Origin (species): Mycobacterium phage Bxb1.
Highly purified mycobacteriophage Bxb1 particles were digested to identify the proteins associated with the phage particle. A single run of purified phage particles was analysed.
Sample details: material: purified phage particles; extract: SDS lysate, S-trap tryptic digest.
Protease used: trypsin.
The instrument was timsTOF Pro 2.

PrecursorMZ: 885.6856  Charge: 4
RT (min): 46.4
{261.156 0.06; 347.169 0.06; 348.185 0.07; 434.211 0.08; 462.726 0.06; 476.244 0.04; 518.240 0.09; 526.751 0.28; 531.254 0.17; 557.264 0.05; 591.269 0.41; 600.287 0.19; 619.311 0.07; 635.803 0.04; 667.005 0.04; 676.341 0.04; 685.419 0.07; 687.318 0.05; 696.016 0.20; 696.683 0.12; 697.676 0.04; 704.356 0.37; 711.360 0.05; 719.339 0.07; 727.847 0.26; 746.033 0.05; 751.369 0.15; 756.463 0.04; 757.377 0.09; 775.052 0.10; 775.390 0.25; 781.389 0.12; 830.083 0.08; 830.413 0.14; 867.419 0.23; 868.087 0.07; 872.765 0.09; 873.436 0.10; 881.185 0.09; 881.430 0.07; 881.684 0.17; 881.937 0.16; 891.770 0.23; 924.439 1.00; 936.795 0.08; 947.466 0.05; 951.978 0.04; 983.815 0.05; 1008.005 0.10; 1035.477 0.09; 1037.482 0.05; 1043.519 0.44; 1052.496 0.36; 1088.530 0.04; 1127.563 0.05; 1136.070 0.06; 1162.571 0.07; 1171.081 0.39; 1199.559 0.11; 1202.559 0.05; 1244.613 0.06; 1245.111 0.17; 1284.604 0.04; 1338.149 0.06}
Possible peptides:
* TKVATAIAM[+15.9949]AFDNAALHGTNAPSAFQGYLDQSNK (confidence 90%)
Calculated mass: 3538.7151 Da
Precursor mass error: -0.5 ppm
From protein: Major capsid protein (14, Q9B0A7)
Organism: Mycobacterium phage
Precursor neutral mass: 3538.713 Da
Peak labels: 261.156 is y2 +NK, 348.185 is y3 +S, 476.244 is y4 +Q, 591.269 is y5 +D, 704.356 is y6 +L, 867.419 is y7 +Y, 434.211 is y7^2, 924.439 is y8 +G, 462.726 is y8^2, 1052.496 is y9 +Q, 526.751 is y9^2, 1199.559 is y10 +F, 600.287 is y10^2, 635.803 is y11^2 +A, 727.847 is y13^2 +PS, 685.419 is b7, 756.463 is b8 +A, 711.360 is b14^2, 1008.005 is b20^2, 1043.519 is b21^2 +A, 696.016 is b21^3, 757.377 is b23^3 +PS, 1171.081 is b24^2 +A, 1244.613 is b25^2 +F, 830.083 is b25^3, 872.765 is b26^3 +Q, 891.770 is b27^3 +G, 983.815 is b29^3 +YL, 1035.477 is y9-17, 518.240 is y9-17^2, 719.339 is y13-17^2, 1162.571 is b24-17^2, 881.185 is prec-18^4, 881.430 is prec-17^4, 347.169 is internal AFQ, 531.254 is internal PSAFQ, 830.413 is b25^3+i, 881.684 is prec-17^4+i, 881.937 is prec-17^4+2i